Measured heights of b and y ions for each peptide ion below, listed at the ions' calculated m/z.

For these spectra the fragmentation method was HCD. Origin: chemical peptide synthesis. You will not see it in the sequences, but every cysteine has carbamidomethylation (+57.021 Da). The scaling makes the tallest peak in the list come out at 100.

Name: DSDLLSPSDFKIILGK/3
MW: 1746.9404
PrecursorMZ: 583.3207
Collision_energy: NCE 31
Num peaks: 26
147.11 3 y1
203.07 14 b2
204.13 12 y2
317.22 8 y3
318.09 48 b3
409.78 3 y7(2+)
430.30 5 y4
431.18 14 b4
467.29 1 y8(2+)
510.81 5 y9(2+)
543.39 4 y5
544.26 3 b5
559.33 100 y10(2+)
602.85 99 y11(2+)
631.29 1 b6
659.39 29 y12(2+)
671.48 4 y6
715.93 8 y13(2+)
773.45 9 y14(2+)
816.96 1 y15(2+)
818.55 6 y7
933.58 5 y8
1020.61 9 y9
1117.66 16 y10
1204.69 6 y11
1317.78 1 y12

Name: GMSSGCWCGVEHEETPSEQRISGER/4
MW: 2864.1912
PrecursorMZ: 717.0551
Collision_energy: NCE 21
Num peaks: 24
189.07 18 b2
276.10 10 b3
363.13 2 b4
420.15 2 b5
423.23 4 y7(2+)
552.26 1 y14(3+)
579.80 2 y10(2+)
580.19 2 b6
595.28 3 y15(3+)
628.30 2 y16(3+)
630.32 3 y11(2+)
647.31 9 y17(3+)
694.84 2 y12(2+)
700.65 17 y18(3+)
759.36 3 y13(2+)
762.68 26 y19(3+)
816.02 16 y20(3+)
827.89 2 y14(2+)
835.03 47 y21(3+)
835.68 48 b22(3+)
864.04 44 y22(3+)
892.41 4 y15(2+)
893.05 100 y23(3+)
970.46 2 y17(2+)

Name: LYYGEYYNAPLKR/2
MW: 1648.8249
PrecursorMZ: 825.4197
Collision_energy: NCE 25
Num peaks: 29
175.12 12 y1
277.15 38 b2
303.21 2 y2
416.30 1 y3
431.25 1 y7(2+)
440.22 6 b3
497.24 3 b4
512.78 5 y8(2+)
513.35 26 y4
577.30 3 y9(2+)
584.39 13 y5
605.81 20 y10(2+)
626.28 9 b5
687.35 100 y11(2+)
698.43 22 y6
768.88 25 y12(2+)
789.35 7 b6
861.49 30 y7
952.41 2 b7
1024.56 26 y8
1066.45 2 b8
1137.49 4 b9
1153.60 8 y9
1210.62 25 y10
1234.54 1 b10
1347.63 1 b11
1373.68 22 y11
1475.72 1 b12
1536.75 1 y12

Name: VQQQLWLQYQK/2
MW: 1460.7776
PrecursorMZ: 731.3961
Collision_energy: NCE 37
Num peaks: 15
147.11 29 y1
228.13 100 b2
275.17 32 y2
356.19 29 b3
438.23 82 y3
484.25 10 b4
566.29 53 y4
597.34 7 b5
679.38 68 y5
783.41 2 b6
865.46 50 y6
896.50 1 b7
978.54 22 y7
1106.60 8 y8
1234.66 5 y9